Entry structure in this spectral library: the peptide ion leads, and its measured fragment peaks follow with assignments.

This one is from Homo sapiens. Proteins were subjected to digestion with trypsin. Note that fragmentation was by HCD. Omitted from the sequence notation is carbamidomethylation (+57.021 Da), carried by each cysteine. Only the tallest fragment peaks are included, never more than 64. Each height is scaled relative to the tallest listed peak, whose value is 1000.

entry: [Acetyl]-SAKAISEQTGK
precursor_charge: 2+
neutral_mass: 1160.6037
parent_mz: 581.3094
101.071,145 [imm(Q)]
102.055,78 [a1]
110.071,186
120.081,102
127.087,51
129.066,44
129.102,1000 [y1-H2O]
130.086,97 [y1-NH3]
136.075,81
137.116,115
143.118,105
147.113,260 [y1]
155.081,62
155.116,37
155.129,48
157.133,38
171.077,43
171.113,65
175.119,78
183.076,55 [b2-H2O]
183.112,38
185.128,100
185.165,161
186.122,45 [y2-H2O]
190.053,91
200.139,181
201.124,49
204.134,110 [y2]
213.160,59
215.139,47
216.097,51
226.118,45
228.135,50
244.129,50
251.150,53
257.160,56 [b5++]
258.144,103
275.171,73
302.150,42
303.153,44
305.181,78 [y3]
313.187,48
321.164,46
329.180,41 [b3]
371.193,41
382.209,85 [b4-H2O]
400.219,139 [b4]
481.269,95 [y9++]
513.308,55 [b5]
541.282,39
549.792,171
561.915,59
562.273,38 [y5]
565.813,88
571.814,81
572.308,125 [parent-H2O++]
573.326,77
649.313,182 [y6]
676.253,53
699.377,149
730.406,46
762.396,158 [y7]
789.356,41
833.438,309 [y8]
Reliability: confident

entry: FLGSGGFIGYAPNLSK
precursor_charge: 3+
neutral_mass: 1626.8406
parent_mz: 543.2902
110.072,104
120.081,655 [imm(F)]
129.102,49 [y1-H2O]
136.076,749 [imm(Y)]
147.113,52 [y1]
156.077,106
159.092,44
175.120,111
183.150,113
193.098,189 [internal GY-CO]
199.180,44
201.124,108 [internal LS]
207.113,137
211.145,157
212.104,182 [internal PN]
217.134,53
221.093,109 [internal GY]
233.166,307 [a2]
235.119,193
235.145,307
253.131,347
256.005,46
261.161,103 [b2]
263.140,285
274.015,51
279.667,98 [y5++]
283.143,50 [internal APN]
284.010,165
315.041,293
325.188,187 [internal PNL]
347.231,99 [y3]
388.163,109
406.173,60
410.207,106
412.219,108 [internal PNLS]
461.274,43 [y4]
474.243,80
491.261,97 [a6]
496.995,49
501.249,167 [b6-H2O]
511.296,58
519.261,51 [b6]
535.231,46
541.297,57 [y5-NH3]
558.328,1000 [y5]
564.317,343
585.363,58
616.312,57
629.364,423 [y6]
630.376,92
638.329,152 [a7]
648.317,245 [b7-H2O]
666.330,155 [b7]
677.397,49
728.398,312
786.486,50
792.429,211 [y7]
824.468,52
837.417,41
849.447,885 [y8]
857.521,46
875.465,108
979.487,201
980.504,48
Reliability: confident

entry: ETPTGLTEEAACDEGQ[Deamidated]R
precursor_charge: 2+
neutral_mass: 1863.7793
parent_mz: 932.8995
147.113,61
171.113,227 [internal GL]
175.119,167 [y1]
181.098,64 [internal TP-H2O]
185.092,72
199.108,210 [internal TP]
200.066,127
201.051,73
203.103,65 [a2]
213.087,87 [b2-H2O]
216.061,96
231.098,97 [b2]
238.119,200 [internal PTG-H2O]
256.129,280 [internal PTG]
273.155,60
275.171,60
301.114,126
311.099,282
326.110,86
327.094,303
329.109,261
331.198,57
341.218,307
355.198,62
360.199,155
361.183,56 [y3]
369.213,174 [internal PTGL]
383.156,97
393.177,99
400.182,82
425.179,55
426.161,121
428.177,201
450.198,185
452.215,110
452.250,180
468.209,101 [b5-H2O]
470.261,61 [internal PTGLT]
489.241,256
490.225,130 [y4]
581.292,154 [b6-H2O]
599.304,112 [b6]
604.267,61
628.258,150
765.288,189 [y6]
799.386,52
808.845,95 [y15-H2O++]
817.851,146 [y15++]
835.342,51
836.320,401 [y7]
874.931,145
907.357,546 [y8]
1018.388,62 [y9-H2O]
1036.400,467 [y9]
1147.439,60 [y10-H2O]
1165.442,398 [y10]
1266.490,1000 [y11]
1280.623,78
1324.536,93
1379.576,193 [y12]
1436.593,404 [y13]
1437.628,94
1537.643,216 [y14]
1634.700,109 [y15]
Reliability: confident

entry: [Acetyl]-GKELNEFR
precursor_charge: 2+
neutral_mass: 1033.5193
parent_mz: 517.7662
110.072,40
112.076,21
120.081,197 [imm(F)]
126.092,908
129.103,99
130.087,25
136.076,40
141.102,34
143.118,21
147.113,41
157.134,35
158.092,30 [y1-NH3]
167.056,33
175.119,166 [y1]
183.113,42
185.129,64
197.129,42
200.139,34 [a2]
211.108,111 [b2-NH3]
215.139,38
225.124,22
228.135,456 [b2]
237.135,20
244.093,25 [internal NE]
249.124,61 [internal EF-CO]
262.139,34
277.119,38 [internal EF]
299.062,180
300.156,27
305.162,36 [y2-NH3]
322.188,232 [y2]
339.165,25 [b3-H2O]
344.978,43
357.177,175 [b3]
359.028,24
372.707,21
375.149,109
391.197,35
415.037,32
415.232,47
424.682,36
451.232,62 [y3]
460.201,27
489.257,26
548.248,34 [y4-NH3]
554.257,59
565.274,255 [y4]
606.297,21
612.231,76
659.316,29
661.334,22 [y5-NH3]
667.342,40
678.358,471 [y5]
685.389,26
744.406,19
749.289,85
781.383,42
789.389,152 [y6-H2O]
791.384,45
792.371,22
807.400,1000 [y6]
848.362,43
849.355,36
919.400,22
Reliability: confident